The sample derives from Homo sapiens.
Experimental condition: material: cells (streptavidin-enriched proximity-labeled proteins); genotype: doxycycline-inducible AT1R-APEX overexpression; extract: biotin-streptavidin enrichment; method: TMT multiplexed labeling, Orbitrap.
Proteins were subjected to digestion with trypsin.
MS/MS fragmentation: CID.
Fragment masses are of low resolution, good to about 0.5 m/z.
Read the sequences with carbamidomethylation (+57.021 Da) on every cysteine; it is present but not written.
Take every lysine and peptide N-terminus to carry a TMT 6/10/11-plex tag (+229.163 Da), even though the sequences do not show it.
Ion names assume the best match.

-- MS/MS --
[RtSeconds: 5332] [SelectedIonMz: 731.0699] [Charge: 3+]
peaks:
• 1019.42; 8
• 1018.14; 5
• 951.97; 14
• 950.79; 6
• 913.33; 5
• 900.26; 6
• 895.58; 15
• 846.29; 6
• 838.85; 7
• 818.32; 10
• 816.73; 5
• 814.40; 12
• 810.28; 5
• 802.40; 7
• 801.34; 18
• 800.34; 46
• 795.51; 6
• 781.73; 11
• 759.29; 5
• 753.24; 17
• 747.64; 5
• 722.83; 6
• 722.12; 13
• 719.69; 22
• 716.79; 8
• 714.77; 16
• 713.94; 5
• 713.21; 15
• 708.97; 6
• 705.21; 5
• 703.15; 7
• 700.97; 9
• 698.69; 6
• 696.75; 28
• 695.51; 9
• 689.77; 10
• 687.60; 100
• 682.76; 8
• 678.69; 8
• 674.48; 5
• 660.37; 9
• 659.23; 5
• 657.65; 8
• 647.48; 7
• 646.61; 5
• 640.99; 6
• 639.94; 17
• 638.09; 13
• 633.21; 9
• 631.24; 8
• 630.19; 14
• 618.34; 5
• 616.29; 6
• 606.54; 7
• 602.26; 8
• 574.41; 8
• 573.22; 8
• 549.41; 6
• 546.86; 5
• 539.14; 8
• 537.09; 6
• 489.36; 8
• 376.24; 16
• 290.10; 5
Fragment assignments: 290.10 (y2 +DR), 573.22 (y5 +GIL), 630.19 (y6 +G), 800.34 (y8 +LG), 549.41 (b3 +AFT), 696.75 (b11^2+), 753.24 (b12^2+ +L), 781.73 (b13^2+ +G), 951.97 (b17^2+), 759.29 (b5-18), 687.60 (b11-18^2+ or y7), 801.34 (y8 isotope)
Assignment: AFTDLNSINSVLGGGILDR (prob. 90%)
Modified residues: only the fixed ones; Cleavages seen: 6 of 18; Precursor neutral mass: 2190.188 Da; Order not fixed by the main ion series: A1-T3, D4-V11, G15-L17, D18-R19